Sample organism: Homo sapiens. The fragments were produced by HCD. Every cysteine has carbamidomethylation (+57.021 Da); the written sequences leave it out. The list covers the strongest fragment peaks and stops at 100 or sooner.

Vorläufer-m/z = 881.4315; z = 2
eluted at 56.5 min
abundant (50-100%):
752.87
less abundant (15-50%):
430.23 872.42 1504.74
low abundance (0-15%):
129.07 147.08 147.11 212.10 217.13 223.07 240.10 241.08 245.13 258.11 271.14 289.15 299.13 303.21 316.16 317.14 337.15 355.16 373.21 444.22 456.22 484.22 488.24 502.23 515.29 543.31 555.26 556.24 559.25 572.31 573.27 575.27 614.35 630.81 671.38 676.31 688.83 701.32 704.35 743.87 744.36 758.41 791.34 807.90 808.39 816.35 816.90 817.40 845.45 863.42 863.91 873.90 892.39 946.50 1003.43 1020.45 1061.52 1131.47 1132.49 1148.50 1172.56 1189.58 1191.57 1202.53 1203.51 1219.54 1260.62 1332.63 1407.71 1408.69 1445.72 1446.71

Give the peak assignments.
147.11 is y1 +K, 303.21 is y2 +R, 515.29 is y4 +PD, 572.31 is y5 +G, 671.38 is y6 +V, 758.41 is y7 +S, 845.45 is y8 +S, 946.50 is y9 +T, 1061.52 is y10 +D, 1189.58 is y11 +Q, 1260.62 is y12 +A, 630.81 is y12 2+, 704.35 is y13 2+ +F, 1504.74 is y14 +P, 752.87 is y14 2+, 816.90 is y15 2+ +Q, 258.11 is b2 +EQ, 355.16 is b3 +P, 502.23 is b4 +F, 573.27 is b5 +A, 701.32 is b6 +Q, 816.35 is b7 +D, 1172.56 is y11-NH3, 743.87 is y14-H2O 2+, 744.36 is y14-NH3 2+, 807.90 is y15-H2O 2+, 808.39 is y15-NH3 2+, 240.10 is b2-H2O, 241.08 is b2-NH3, 337.15 is b3-H2O, 484.22 is b4-H2O, 555.26 is b5-H2O, 556.24 is b5-NH3, 872.42 is precursor-H2O 2+, 217.13 is int(PF-CO), 245.13 is int(PF), 316.16 is int(PFA), 444.22 is int(QPFA), 559.25 is int(PFAQD), 817.40 is y15 2+ iso1

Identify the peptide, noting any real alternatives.
EQPFAQDTSSVGPDRK
Posterior probability: 90%

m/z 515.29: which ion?
The peak at m/z 515.29 is the ion y4, which here means the last 4 residues (PDRK), charge 1+.

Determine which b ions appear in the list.
b2, b3, b4, b5, b6 and b7.

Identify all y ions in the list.
y1, y2, y4, y5, y6, y7, y8, y9, y10, y11, y12, y13, y14 and y15.

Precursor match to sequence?
Against the calculated m/z of 881.4237, the error is +8.8 ppm.